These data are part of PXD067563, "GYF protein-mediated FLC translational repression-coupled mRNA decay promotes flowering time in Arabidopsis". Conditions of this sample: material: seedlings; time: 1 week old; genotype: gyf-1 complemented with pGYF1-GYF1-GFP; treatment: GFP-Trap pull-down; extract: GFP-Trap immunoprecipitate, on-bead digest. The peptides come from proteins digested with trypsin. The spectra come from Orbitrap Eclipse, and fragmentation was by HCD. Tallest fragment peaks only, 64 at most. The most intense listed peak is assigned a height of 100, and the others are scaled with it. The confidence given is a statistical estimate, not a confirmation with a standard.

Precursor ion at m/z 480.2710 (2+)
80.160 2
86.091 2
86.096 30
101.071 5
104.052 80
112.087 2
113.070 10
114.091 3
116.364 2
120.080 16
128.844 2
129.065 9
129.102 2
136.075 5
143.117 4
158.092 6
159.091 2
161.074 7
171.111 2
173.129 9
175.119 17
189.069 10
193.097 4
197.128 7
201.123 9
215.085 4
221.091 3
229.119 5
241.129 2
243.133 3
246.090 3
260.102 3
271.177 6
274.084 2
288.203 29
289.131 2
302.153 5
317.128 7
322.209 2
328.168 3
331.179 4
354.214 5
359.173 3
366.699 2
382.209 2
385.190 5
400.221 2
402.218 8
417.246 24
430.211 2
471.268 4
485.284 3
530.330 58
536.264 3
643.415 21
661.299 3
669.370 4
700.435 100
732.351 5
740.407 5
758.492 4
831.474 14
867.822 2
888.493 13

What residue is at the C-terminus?
Residue: arginine (R).

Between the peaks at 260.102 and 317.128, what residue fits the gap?
The step is 57.026; glycine (G) has residue mass 57.021 and matches it.

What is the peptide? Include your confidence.
AGMGLIELR 99%

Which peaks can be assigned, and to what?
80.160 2 n/a
86.091 2 n/a
86.096 30 immonium L/I
101.071 5 a2
104.052 80 immonium M
112.087 2 immonium R-NH3
113.070 10 n/a
114.091 3 n/a
116.364 2 n/a
120.080 16 n/a
128.844 2 n/a
129.065 9 b2
129.102 2 n/a
136.075 5 n/a
143.117 4 GL-CO internal
158.092 6 y1-NH3
159.091 2 n/a
161.074 7 GM-CO internal
171.111 2 GL internal
173.129 9 n/a
175.119 17 y1
189.069 10 GM internal
193.097 4 n/a
197.128 7 n/a
201.123 9 n/a
215.085 4 n/a
221.091 3 n/a
229.119 5 n/a
241.129 2 n/a
243.133 3 IE internal
246.090 3 GMG internal
260.102 3 b3
271.177 6 y2-NH3
274.084 2 n/a
288.203 29 y2
289.131 2 a4
302.153 5 MGL internal
317.128 7 b4
322.209 2 y5^2+
328.168 3 n/a
331.179 4 n/a
354.214 5 n/a
359.173 3 GMGL internal
366.699 2 n/a
382.209 2 n/a
385.190 5 n/a
400.221 2 y3-NH3
402.218 8 a5
417.246 24 y3
430.211 2 b5
471.268 4 prec-H2O^2+
485.284 3 n/a
530.330 58 y4
536.264 3 n/a
643.415 21 y5
661.299 3 n/a
669.370 4 n/a
700.435 100 y6
732.351 5 n/a
740.407 5 n/a
758.492 4 n/a
831.474 14 y7
867.822 2 n/a
888.493 13 y8

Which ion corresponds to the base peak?
m/z 700.435 corresponds to y6, i.e. the last 6 residues (GLIELR), charge 1+.

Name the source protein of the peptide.
Prohibitin-3, mitochondrial (PHB3, O04331), residues 236 to 244 (other genes whose proteins hold it: 2).

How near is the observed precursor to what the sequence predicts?
Error +0.5 ppm vs. calculated m/z 480.2708.

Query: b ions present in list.
b2, b3, b4 and b5.